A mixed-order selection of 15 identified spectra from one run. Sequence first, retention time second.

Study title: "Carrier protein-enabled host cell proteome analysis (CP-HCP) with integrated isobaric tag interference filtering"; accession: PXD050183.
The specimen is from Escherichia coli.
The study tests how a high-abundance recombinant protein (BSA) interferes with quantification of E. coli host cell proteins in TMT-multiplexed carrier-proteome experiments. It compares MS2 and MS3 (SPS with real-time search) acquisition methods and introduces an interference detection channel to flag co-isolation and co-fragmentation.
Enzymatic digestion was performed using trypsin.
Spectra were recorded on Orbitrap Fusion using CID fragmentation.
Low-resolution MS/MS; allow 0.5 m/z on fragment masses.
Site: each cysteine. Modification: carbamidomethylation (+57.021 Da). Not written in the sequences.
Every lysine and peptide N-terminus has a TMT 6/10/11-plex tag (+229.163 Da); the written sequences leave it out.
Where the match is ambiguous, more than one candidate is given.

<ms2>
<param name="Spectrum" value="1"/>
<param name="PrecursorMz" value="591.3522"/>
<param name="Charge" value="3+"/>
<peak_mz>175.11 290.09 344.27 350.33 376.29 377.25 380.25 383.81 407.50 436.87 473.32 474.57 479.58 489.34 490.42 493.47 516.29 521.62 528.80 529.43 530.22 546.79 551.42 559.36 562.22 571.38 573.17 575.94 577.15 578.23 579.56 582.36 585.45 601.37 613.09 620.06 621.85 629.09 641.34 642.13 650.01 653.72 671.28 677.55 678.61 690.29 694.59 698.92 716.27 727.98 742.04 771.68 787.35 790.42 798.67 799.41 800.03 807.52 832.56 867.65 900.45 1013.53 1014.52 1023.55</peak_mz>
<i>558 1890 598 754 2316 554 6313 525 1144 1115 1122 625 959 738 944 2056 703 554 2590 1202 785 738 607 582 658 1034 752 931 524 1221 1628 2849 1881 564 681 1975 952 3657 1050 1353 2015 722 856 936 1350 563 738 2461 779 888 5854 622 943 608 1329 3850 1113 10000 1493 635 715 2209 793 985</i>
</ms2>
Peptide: GKDLLALSPEDR 99%
Peak identities: b3(2+) (380.25); b10(2+) (742.04); b11(2+) (799.41); b8(2+) (629.09); b6(2+) (528.80); y9 (1013.53); b5(2+) (493.47); b8-H2O(2+) (620.06); y2 (290.09); b4(2+) (436.87); y7 (787.35); b9(2+) (677.55); y9 iso1 (1014.52); y6 (716.27); y8 (900.45); y4 (516.29); y1 (175.11)
tR = 26.2 min

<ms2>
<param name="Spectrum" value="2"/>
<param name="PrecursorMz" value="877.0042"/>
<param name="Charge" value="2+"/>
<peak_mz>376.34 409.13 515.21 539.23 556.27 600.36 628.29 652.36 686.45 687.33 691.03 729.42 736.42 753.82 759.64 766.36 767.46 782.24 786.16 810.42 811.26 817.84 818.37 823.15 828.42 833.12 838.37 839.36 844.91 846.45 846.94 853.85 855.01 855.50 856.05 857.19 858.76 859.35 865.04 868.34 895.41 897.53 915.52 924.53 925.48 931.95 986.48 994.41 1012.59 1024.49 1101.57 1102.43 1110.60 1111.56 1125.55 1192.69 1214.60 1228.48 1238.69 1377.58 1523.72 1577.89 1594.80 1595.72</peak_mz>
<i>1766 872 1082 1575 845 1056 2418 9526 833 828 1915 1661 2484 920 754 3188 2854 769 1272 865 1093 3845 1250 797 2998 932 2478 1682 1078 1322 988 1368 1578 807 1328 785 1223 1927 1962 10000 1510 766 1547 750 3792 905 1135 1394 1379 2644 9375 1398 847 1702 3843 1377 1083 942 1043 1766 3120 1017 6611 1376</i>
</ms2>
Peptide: GNNLTVSADLYK 99%
Peak identities: prec-H2O(2+) (868.34); y3 (652.36); b9 (1101.57); y8 (1125.55); y6 (925.48); b6 (828.42); y7 (1024.49); y5 (838.37); b4 (628.29); y1 (376.34); b11 (1377.58); y5 iso1 (839.36); b5 (729.42); y2 (539.23); b7 (915.52); b9 iso1 (1102.43); b8 (986.48); b10 (1214.60); b3 (515.21); a4 (600.36); y9 (1238.69); b6-H2O (810.42); b7-H2O (897.53)
tR = 28.2 min

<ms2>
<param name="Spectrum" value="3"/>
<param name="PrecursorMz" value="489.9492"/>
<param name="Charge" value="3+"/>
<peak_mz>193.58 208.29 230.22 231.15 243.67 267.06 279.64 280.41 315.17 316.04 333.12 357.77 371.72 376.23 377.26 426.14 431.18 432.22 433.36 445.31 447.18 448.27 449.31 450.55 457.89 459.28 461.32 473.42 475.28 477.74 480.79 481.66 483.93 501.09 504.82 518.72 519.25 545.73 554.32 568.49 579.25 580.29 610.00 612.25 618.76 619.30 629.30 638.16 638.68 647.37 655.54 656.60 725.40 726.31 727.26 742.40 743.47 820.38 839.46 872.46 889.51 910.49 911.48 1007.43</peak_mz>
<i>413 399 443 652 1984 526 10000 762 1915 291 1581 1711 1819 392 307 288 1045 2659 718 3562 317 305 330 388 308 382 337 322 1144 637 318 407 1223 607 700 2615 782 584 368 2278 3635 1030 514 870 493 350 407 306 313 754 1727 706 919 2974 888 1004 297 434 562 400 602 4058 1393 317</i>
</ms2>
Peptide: RGDAIFFVTGR 99%
Peak identities: b3(2+) (279.64); y8 (910.49); y5 (579.25); b6(2+) (445.31); y6 (726.31); y4 (432.22); b7(2+) (518.72); b8(2+) (568.49); y3-H2O or b4(2+) (315.17); b5(2+) (371.72); y3 (333.12); y8 iso1 (911.48); prec-H2O(3+) (483.93); y5 iso1 (580.29); b5 (742.40); b5-NH3 (725.40); y6 iso1 (727.26); b4-NH3 (612.25); b10(2+) (647.37); y4 iso1 (433.36); b6 (889.51); y7 (839.46); b9(2+) (618.76); b1(2+) (193.58); b4 (629.30); b6-NH3 (872.46); b5 iso1 (743.47)
tR = 25.3 min

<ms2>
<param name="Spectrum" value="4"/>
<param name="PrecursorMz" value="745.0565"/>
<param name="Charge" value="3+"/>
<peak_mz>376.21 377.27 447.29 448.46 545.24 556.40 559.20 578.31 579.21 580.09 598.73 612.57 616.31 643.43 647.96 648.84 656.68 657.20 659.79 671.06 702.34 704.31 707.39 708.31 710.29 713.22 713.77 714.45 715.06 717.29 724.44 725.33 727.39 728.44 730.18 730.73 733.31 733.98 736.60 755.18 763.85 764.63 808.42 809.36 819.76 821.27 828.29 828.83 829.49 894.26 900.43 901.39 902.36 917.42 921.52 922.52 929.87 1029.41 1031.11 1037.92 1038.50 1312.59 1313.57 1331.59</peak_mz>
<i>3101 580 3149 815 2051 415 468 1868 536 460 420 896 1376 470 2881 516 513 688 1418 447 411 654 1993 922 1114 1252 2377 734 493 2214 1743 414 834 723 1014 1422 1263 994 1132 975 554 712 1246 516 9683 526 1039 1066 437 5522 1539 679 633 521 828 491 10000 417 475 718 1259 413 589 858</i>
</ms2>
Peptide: QSNPEDPESVLTEMAK 99%
Peak identities: b15(2+) (929.87); b13-H2O(2+) (819.76); b14(2+) (894.26); y2 (447.29); y1 (376.21); b10-H2O(2+) (647.96); b11(2+) (713.77); y4 (707.39); y3 (578.31); b6 (900.43); y5 (808.42); b13(2+) (828.29); y4 iso1 (708.31); y6 (921.52); y2 iso1 (448.46); b6 iso1 (901.39); b11-H2O(2+) (704.31); y1 iso1 (377.27); b12(2+) (763.85); y3 iso1 (579.21); y5 iso1 (809.36); y6 iso1 (922.52); b3 (559.20); b10 (1312.59)
tR = 64.8 min

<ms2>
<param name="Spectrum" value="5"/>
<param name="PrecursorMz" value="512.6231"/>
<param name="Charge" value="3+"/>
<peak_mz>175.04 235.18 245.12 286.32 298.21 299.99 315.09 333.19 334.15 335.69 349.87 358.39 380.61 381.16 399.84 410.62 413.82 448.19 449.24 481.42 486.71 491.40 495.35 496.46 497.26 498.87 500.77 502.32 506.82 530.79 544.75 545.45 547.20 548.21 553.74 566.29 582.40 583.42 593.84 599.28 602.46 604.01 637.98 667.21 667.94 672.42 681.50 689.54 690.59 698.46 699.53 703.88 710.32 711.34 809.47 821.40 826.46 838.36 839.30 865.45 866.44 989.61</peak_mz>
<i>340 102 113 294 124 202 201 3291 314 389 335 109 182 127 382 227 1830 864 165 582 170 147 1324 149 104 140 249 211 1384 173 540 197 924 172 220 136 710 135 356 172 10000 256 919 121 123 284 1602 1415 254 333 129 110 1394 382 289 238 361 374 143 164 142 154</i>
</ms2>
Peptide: RGGVVQYVDASR 99%
Peak identities: b9(2+) (602.46); y3 (333.19); b6(2+) (413.82); b11(2+) (681.50); y6 (710.32); prec-H2O(3+) (506.82); b7(2+) (495.35); y5 or y10(2+) (547.20); b10(2+) (637.98); y4 (448.19); b4-NH3 (582.40); b8(2+) (544.75); y6 iso1 (711.34); y7 (838.36); b6 (826.46); y1 (175.04); b5(2+) (349.87); b5 (698.46); b6-NH3 (809.47); b11-H2O(2+) (672.42); y7-H2O(2+) (410.62); y3-H2O (315.09); y4 iso1 (449.24); y7 iso1 (839.30); b4-NH3 iso1 (583.42); b5 iso1 (699.53)
tR = 15.9 min

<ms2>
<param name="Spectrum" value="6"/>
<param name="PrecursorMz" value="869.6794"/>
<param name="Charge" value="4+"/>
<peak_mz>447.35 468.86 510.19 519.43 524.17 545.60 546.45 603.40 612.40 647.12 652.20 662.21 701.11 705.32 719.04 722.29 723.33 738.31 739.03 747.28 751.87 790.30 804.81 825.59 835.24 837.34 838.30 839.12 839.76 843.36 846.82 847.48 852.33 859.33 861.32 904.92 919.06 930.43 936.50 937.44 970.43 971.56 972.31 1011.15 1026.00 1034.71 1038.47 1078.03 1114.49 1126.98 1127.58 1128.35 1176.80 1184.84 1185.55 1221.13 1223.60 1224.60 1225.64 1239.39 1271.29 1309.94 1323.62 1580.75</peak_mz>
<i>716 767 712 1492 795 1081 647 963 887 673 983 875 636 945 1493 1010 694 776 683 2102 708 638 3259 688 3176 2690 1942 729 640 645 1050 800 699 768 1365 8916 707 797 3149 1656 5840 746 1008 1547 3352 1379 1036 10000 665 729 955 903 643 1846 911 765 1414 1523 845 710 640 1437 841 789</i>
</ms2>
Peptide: YMQGQVTADVSQMAEDQHLLAAHCDAK 99%
Peak identities: y14(2+) (904.92); y15(2+) (970.43); y12(2+) (804.81); b13(2+) (835.24); b6 (936.50); b5 (837.34); y19(2+) (1184.84); b6 iso1 (937.44); y17(3+) (719.04); b7(2+) (519.43); b9 (1223.60); b14-H2O(2+) (861.32); y4 (722.29); b24(3+) (972.31); b3 (652.20); y4-NH3 or b11(2+) (705.32); b9(2+) (612.40); y21(3+) (847.48); y6 (930.43); b2 (524.17); y5 (859.33); y18(2+) (1126.98); y2 (447.35); y18(3+) (751.87); y15(3+) (647.12); y8 (1114.49); y19(3+) (790.30)
tR = 69.1 min

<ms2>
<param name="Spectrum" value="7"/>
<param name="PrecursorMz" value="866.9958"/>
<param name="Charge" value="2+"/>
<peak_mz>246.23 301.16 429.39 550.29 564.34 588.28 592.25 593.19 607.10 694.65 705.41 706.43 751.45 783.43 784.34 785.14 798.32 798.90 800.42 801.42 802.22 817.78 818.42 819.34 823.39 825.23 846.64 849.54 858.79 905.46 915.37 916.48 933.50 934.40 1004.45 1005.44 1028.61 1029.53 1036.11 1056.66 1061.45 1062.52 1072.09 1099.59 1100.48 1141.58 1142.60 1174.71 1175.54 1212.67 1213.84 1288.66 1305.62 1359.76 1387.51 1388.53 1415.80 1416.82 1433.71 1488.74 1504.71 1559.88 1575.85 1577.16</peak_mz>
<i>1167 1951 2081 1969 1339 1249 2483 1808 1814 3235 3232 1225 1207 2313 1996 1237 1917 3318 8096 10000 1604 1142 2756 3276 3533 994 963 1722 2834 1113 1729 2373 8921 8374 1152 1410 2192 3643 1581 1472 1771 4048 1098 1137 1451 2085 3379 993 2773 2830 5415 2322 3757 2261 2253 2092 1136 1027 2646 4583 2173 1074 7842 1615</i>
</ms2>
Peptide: AQYLIDQLLAEAR 99%
Peak identities: b5-NH3 (801.42); b6 (933.50); y7 (800.42); b4 (705.41); b5 (818.42); b3 (592.25); b6-NH3 (916.48); y7-NH3 (783.43); y9 (1028.61); y10 (1141.58); b1 (301.16); b7 (1061.45); y8 (915.37); a3 (564.34); b4 iso1 (706.43); y2 (246.23); a6 (905.46); b8 (1174.71)
tR = 87.3 min

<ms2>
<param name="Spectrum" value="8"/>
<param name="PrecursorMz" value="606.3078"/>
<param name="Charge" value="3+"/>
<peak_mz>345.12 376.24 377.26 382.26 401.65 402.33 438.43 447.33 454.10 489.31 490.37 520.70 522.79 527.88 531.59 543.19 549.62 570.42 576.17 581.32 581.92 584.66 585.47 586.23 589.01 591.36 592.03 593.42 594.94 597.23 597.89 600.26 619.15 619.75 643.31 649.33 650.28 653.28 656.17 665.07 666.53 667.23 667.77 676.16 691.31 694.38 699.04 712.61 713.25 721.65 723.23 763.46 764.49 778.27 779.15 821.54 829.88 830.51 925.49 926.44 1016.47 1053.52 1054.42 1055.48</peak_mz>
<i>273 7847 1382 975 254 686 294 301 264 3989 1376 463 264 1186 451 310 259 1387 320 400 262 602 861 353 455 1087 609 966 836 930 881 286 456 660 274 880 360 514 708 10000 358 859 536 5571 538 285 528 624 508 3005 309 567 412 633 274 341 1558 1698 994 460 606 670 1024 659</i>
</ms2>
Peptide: MNDTSFENCIK 99%
Peak identities: b9(2+) (665.07); y1 (376.24); y2 (489.31); b10(2+) (721.65); y1 iso1 (377.26); y2 iso1 (490.37); b7(2+) (527.88); b7 (1054.42); b6 (925.49); y4(2+) (382.26); y3 (649.33); b7 iso1 (1055.48); b5 (778.27); y4 (763.46); b4 (691.31); b6 iso1 (926.44); y3 iso1 (650.28); b5 iso1 (779.15)
tR = 22.3 min

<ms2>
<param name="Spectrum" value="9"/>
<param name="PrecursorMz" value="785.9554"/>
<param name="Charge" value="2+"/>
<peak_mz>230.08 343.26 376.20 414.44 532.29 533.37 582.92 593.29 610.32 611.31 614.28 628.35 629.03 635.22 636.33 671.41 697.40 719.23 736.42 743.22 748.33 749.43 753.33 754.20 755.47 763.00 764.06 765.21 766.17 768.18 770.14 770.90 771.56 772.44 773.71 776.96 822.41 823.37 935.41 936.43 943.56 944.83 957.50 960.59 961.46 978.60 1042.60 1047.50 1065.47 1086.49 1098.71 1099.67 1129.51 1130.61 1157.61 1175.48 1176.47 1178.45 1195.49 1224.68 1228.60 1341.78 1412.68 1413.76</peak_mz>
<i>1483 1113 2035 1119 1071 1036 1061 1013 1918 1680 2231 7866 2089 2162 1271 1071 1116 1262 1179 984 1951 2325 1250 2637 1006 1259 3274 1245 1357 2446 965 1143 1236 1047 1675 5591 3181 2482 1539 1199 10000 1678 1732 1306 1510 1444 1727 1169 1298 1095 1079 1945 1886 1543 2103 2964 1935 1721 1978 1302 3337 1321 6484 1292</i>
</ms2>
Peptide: LAAETIDVSLPGR 99%
Peak identities: b7 (943.56); y6 (628.35); prec-H2O(2+) (776.96); y12 (1228.60); b4 (614.28); y11 (1157.61); y6-H2O (610.32); b9 (1129.51); y9 (957.50); b8 (1042.60); b9 iso1 (1130.61); b10-H2O (1224.68); b5-H2O (697.40); b1 (343.26); y10 (1086.49)
tR = 56.2 min

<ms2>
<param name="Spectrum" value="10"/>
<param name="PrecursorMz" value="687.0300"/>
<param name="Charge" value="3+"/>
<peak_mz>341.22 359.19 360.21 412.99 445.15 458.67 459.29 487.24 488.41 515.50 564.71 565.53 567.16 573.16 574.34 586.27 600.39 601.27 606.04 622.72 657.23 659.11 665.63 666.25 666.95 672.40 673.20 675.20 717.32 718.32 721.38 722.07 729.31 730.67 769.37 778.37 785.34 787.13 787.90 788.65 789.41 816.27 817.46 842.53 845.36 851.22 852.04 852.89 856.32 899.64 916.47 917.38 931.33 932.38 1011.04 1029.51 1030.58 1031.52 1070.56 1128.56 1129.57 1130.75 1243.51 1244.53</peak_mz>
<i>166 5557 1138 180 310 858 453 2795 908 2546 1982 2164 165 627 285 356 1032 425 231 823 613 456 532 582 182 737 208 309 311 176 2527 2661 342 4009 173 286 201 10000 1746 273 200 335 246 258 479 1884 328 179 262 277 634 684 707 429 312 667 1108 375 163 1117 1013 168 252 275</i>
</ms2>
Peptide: GADLMQALVDSELQPSR 99%
Peak identities: b13(2+) (787.13); y3 (359.19); b12(2+) (730.67); y4 (487.24); b8(2+) (515.50); b12-H2O(2+) (721.38); b9(2+) (564.71); b14(2+) or y15(2+) (851.22); y3 iso1 (360.21); b9 (1128.56); y9 (1030.58); y5 (600.39); y4 iso1 (488.41); b7(2+) (458.67); b10(2+) (622.72); y8 (931.33); b8 (1029.51); b7 (916.47); b6 (845.36); y8 iso1 (932.38); y5 iso1 (601.27); y9 iso1 (1031.52); b4 (586.27); y6 (729.31); y7 (816.27); b5 (717.32); a3 (445.15); b15(2+) (899.64); b10 (1243.51); b5 iso1 (718.32)
tR = 86.7 min

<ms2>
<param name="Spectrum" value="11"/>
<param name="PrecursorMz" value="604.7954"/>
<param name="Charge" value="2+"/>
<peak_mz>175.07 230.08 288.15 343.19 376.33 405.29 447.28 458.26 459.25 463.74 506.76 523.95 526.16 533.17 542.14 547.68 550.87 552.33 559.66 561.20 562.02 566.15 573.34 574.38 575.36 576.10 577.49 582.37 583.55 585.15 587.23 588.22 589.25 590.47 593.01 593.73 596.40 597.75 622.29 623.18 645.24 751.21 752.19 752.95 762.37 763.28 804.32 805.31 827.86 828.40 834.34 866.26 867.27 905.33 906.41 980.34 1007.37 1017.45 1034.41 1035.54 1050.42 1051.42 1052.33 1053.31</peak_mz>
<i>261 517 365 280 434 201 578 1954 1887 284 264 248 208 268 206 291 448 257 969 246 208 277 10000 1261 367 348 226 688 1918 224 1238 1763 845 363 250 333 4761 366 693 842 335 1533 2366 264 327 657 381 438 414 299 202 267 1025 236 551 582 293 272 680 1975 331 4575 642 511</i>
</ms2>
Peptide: LDEGCTER 98%
Peak identities: b2 (458.26); y6 (751.21); b3 (587.23); y5 (622.29); b7 (1034.41); b5 (804.32); b1 (343.19); y7 (866.26); y1 (175.07); b6 (905.33); y3 (405.29)
tR = 10.3 min

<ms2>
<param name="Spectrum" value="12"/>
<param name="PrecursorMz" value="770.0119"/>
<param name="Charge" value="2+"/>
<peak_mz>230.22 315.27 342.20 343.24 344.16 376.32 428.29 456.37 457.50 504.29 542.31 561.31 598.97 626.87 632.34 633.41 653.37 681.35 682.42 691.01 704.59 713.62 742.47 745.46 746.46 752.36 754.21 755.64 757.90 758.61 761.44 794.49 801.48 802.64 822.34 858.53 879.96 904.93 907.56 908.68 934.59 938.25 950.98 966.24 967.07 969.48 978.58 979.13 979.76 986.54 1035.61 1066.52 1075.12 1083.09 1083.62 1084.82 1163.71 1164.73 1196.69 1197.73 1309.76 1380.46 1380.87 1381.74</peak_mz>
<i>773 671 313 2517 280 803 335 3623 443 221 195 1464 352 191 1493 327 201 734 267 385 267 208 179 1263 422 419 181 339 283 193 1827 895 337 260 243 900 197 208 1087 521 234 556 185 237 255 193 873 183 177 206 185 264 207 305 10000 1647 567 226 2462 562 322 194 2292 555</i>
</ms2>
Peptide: ILPQLLAGQK 99%
Peak identities: y8 (1083.62); b2 (456.37); b1 (343.24); y9 (1196.69); y8 iso1 (1084.82); y4 (632.34); y3 (561.31); y5 (745.46); b6 (907.56); y6 (858.53); b5 (794.49); b7 (978.58); y1 (376.32); b4 (681.35); a1 (315.27); b9 (1163.71); y9 iso1 (1197.73); b6 iso1 (908.68); b2 iso1 (457.50); y5 iso1 (746.46); y9(2+) (598.97); a2 (428.29); y4 iso1 (633.41); b4 iso1 (682.42); y8-NH3 (1066.52); b9 iso1 (1164.73); y2 (504.29); y7 (986.54); a4 (653.37); b8 (1035.61)
tR = 86.1 min

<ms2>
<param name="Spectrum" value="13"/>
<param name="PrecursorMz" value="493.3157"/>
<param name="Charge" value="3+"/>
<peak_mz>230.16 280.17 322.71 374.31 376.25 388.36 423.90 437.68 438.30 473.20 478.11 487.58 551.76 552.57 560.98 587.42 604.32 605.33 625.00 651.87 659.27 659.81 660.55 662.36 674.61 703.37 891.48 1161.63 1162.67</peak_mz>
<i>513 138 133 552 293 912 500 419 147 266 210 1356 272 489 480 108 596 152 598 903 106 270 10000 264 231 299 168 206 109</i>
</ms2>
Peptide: KGMVNNK 99%
Peak identities: prec-H2O(3+) (487.58); b3(2+) (388.36); y3 (604.32); y4 (703.37); y1 (376.25); b6(2+) (551.76); y2-NH3 (473.20); y6 (891.48); y3 iso1 (605.33); b1 (587.42)
tR = 15.5 min

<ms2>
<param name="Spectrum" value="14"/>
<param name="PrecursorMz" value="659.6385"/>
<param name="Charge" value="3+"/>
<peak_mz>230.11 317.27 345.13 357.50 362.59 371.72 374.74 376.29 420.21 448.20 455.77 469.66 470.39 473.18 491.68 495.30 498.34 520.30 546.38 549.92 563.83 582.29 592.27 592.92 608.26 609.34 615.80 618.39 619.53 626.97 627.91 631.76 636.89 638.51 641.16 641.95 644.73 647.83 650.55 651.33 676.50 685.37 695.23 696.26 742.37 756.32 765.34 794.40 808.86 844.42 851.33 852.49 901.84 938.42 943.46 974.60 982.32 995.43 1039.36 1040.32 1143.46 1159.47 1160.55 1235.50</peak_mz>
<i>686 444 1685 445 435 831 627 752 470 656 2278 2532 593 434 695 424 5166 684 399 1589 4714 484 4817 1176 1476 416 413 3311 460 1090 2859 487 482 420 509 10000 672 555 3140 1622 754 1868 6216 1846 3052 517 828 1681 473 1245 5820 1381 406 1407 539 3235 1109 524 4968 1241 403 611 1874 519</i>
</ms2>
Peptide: HGASCPVGMGVSCSADR 99%
Peak identities: b11(2+) (641.95); y6 (695.23); y8 (851.33); b8(2+) (498.34); y10 (1039.36); b10(2+) (592.27); b9(2+) (563.83); y12(2+) (618.39); b5 (742.37); b7(2+) (469.66); b12(2+) (685.37); y6 iso1 (696.26); y7 (794.40); y5 (608.26); b7 (938.42); y8 iso1 (852.49); b15(2+) (844.42); y10 iso1 (1040.32); y9 (982.32); b5(2+) (371.72); b13(2+) (765.34); y9(2+) (491.68); y10(2+) (520.30); y4 (448.20); b8 (995.43); y12 (1235.50); b13-H2O(2+) (756.32); b4 (582.29); b14(2+) (808.86); b6(2+) (420.21); b3 (495.30); b16(2+) (901.84)
tR = 15.5 min

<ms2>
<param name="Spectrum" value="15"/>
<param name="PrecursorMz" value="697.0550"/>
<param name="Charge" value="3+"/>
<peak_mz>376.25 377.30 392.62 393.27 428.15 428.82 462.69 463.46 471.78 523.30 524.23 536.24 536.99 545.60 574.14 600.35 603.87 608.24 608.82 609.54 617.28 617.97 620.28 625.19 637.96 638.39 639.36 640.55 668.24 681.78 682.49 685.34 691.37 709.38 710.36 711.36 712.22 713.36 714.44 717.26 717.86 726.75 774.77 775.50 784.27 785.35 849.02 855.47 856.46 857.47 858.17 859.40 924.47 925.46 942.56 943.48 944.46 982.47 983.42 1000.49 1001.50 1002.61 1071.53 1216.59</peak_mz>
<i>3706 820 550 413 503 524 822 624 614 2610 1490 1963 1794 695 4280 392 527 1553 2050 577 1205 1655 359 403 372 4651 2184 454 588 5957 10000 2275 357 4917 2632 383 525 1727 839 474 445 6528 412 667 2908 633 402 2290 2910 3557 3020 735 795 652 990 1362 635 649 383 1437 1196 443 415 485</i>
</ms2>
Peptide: VAEAIAASFGSFADFK 99%
Peak identities: b13(2+) (726.75); b12-H2O(2+) (681.78); y4 (709.38); y3 (638.39); b10(2+) or y8(2+) (574.14); y1 (376.25); b15(2+) (857.47); y5 (856.46); b14(2+) or b6 (784.27); y4 iso1 (710.36); y2 (523.30); b7 (855.47); y3 iso1 (639.36); b9-H2O(2+) (536.24); b5 (713.36); y9(2+) (617.97); y7 (1000.49); y6 (943.48); b11(2+) (617.28); b8 (942.56); b5 iso1 (714.44); b8-H2O(2+) (462.69); y1 iso1 (377.30); b8-H2O (924.47); y7-H2O (982.47); y6 iso1 (944.46); b8(2+) (471.78); y9-H2O (1216.59); b9-H2O (1071.53); b4 (600.35); y3-H2O (620.28)
tR = 87.4 min